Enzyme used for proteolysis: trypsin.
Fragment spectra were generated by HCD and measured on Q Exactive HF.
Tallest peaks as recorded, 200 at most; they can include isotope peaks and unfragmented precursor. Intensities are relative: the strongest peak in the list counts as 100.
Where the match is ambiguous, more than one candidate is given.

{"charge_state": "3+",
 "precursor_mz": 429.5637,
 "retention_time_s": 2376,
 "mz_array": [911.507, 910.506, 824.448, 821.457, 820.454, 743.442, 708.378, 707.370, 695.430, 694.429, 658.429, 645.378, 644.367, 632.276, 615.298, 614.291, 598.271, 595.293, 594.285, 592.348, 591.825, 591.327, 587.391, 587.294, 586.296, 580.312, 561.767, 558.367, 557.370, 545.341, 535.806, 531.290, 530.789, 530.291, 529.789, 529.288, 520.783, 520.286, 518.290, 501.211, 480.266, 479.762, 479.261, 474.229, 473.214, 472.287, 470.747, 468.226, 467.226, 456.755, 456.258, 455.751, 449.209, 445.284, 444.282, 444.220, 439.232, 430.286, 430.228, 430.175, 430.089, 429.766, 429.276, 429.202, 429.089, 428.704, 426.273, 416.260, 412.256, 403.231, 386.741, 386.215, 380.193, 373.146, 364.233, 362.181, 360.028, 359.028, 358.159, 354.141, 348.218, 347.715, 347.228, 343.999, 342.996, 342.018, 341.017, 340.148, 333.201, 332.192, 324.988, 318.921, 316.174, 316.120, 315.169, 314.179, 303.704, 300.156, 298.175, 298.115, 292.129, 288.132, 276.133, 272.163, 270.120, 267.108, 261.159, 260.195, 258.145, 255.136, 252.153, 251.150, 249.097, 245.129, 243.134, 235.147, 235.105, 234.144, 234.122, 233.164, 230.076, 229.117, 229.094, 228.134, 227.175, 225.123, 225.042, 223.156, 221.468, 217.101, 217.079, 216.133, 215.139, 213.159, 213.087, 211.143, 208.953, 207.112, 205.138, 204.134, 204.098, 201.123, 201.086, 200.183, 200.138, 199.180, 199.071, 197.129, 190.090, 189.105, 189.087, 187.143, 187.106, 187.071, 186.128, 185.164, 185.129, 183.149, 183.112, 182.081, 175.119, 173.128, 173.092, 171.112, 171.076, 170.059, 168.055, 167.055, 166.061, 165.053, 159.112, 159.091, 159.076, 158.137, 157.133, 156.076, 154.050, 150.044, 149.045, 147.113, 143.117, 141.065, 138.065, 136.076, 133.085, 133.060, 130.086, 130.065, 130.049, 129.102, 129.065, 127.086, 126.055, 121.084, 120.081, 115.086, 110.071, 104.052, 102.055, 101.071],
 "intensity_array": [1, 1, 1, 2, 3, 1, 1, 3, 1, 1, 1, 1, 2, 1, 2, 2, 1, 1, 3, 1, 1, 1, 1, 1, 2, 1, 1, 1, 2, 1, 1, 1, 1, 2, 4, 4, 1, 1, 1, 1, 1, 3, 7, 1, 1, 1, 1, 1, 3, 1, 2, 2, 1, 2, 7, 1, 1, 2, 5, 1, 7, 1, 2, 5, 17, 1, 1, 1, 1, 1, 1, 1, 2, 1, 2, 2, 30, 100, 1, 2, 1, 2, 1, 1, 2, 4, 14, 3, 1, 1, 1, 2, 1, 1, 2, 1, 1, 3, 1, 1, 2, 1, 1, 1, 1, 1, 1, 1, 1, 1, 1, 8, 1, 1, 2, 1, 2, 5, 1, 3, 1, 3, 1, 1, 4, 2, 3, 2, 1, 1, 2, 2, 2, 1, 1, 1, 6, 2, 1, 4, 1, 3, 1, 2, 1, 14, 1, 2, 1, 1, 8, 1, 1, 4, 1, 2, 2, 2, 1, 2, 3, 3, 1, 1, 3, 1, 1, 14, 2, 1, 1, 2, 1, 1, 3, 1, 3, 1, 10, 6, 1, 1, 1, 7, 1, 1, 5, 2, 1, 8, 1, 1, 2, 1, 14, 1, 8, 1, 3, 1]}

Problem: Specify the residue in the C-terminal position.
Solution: K = lysine.

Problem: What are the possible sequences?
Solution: SELHLLDFQGK, probability 99%

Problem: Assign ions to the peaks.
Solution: [(101.071, "Q immonium"), (102.055, "E immonium"), (110.071, "H immonium"), (120.081, "F immonium"), (121.084, "F immonium iso1"), (129.102, "y1-H2O"), (130.086, "y1-NH3"), (147.113, "y1"), (187.106, "y2-NH3"), (189.087, "a2"), (190.090, "a2 iso1"), (199.071, "b2-H2O"), (204.134, "y2"), (205.138, "y2 iso1"), (217.079, "b2"), (314.179, "y3-H2O"), (315.169, "y3-NH3"), (316.174, "y3-NH3 iso1"), (332.192, "y3"), (439.232, "a4"), (449.209, "b4-H2O"), (467.226, "b4"), (468.226, "b4 iso1"), (470.747, "y8-NH3++"), (479.261, "y4"), (480.266, "y4 iso1"), (535.806, "y9++"), (580.312, "b5"), (594.285, "y5"), (595.293, "y5 iso1"), (707.370, "y6"), (708.378, "y6 iso1"), (820.454, "y7"), (821.457, "y7 iso1")]

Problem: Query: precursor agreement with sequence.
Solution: +2.0 ppm, based on a calculated m/z of 429.5628.